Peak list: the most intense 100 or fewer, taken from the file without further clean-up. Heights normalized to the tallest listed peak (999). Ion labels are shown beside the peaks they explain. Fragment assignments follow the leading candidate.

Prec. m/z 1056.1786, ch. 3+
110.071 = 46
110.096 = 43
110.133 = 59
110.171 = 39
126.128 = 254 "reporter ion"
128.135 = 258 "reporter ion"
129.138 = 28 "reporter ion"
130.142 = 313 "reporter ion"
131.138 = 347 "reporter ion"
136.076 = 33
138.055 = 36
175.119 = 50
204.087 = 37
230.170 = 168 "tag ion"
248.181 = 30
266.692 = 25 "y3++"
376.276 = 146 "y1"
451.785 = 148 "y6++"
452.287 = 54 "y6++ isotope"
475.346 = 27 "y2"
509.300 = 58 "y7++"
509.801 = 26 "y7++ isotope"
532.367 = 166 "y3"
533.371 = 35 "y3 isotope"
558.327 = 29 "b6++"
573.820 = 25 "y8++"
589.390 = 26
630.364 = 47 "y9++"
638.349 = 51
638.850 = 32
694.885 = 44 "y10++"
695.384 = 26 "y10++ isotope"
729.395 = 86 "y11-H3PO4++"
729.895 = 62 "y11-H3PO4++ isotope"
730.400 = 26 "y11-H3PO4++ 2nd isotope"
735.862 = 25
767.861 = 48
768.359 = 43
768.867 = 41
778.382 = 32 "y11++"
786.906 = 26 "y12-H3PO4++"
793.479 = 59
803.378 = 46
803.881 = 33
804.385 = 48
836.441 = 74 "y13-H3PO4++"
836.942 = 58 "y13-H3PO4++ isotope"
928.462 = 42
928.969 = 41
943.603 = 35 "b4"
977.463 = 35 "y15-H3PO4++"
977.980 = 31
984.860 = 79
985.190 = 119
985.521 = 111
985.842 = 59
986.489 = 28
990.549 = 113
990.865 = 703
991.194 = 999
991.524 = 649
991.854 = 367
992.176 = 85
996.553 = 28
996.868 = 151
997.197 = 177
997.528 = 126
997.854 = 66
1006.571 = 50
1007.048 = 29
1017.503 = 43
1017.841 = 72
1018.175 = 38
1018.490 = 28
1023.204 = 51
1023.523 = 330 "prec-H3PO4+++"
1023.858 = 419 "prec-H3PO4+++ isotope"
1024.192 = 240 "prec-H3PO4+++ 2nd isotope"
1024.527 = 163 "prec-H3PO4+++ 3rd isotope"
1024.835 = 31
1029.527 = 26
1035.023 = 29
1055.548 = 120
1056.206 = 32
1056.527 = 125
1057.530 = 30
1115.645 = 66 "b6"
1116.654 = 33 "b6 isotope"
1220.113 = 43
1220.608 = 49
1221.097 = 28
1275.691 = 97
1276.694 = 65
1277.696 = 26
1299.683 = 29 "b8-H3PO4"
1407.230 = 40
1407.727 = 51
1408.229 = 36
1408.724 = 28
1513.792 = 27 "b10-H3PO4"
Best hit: [TMT6plex]-NK[TMT6plex]LEGDS[Phospho]DVDS[Phospho]ELEDRVDGVK[TMT6plex]
Assignment confidence: 99%
Monoisotopic mass: 3165.5088 Da
Explained intensity: 40%
Bonds covered: 11 of 20
Source protein: Unconventional myosin-XVIIIa (Myo18a, Q9JMH9)
Protein positions: 1960-1980
Organism: Mus musculus
Residues the ladder does not order: N1-E4, G5-D6, S7-D10, R16-D18

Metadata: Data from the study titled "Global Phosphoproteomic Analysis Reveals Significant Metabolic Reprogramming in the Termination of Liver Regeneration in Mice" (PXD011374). The biological material was derived from Mus musculus. Experimental condition: material: liver; extract: phosphopeptides (IMAC enrichment). The protein sample was treated with trypsin for digestion. MS instrument: Q Exactive Plus | fragmentation: HCD.